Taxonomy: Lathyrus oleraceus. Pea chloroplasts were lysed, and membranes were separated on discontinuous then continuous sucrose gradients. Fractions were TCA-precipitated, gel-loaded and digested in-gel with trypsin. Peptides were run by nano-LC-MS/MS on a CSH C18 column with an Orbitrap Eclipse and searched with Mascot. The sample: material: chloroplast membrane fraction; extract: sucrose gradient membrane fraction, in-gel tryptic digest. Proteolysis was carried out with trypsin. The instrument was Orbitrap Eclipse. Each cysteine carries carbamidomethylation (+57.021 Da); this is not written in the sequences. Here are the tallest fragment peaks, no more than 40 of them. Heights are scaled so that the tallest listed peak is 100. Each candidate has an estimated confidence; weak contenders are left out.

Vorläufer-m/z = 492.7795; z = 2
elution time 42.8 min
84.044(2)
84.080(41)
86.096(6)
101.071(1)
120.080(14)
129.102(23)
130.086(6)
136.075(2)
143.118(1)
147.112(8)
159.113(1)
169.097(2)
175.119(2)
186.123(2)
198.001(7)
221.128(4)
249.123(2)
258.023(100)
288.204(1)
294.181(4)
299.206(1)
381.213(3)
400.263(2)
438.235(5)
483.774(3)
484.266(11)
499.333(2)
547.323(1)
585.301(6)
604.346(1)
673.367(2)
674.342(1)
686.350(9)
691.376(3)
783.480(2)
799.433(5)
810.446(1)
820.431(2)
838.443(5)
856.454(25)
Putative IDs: {"KGLTFGSFK": "99%"}
Modified residues: none | Formula: C47H73N11O12 | Calculated mass: 983.5440 Da | Precursor mass error: +0.4 ppm | Share of listed intensity explained: 62% | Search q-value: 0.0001 | Organism: Pisum sativum | Observed mass: 983.544 Da | Residues whose order the peaks leave open: none
Fragment ions: 147.112 = y1+; 294.181 = y2+; 381.213 = y3+; 438.235 = y4+; 585.301 = y5+; 686.350 = y6+; 799.433 = y7+; 856.454 = y8+; 186.123 = b2+; 299.206 = b3+; 547.323 = b5+; 604.346 = b6+; 691.376 = b7+; 838.443 = b8+; 129.102 = y1-H2O+; 130.086 = y1-NH3+; 169.097 = b2-NH3+; 673.367 = b7-H2O+; 674.342 = b7-NH3+; 820.431 = b8-H2O+; 810.446 = a8+; 483.774 = p-H2O++; 484.266 = p-NH3++; 221.128 = int. TF-CO; 249.123 = int. TF; 84.080 = immonium K-NH3; 86.096 = immonium L/I; 120.080 = immonium F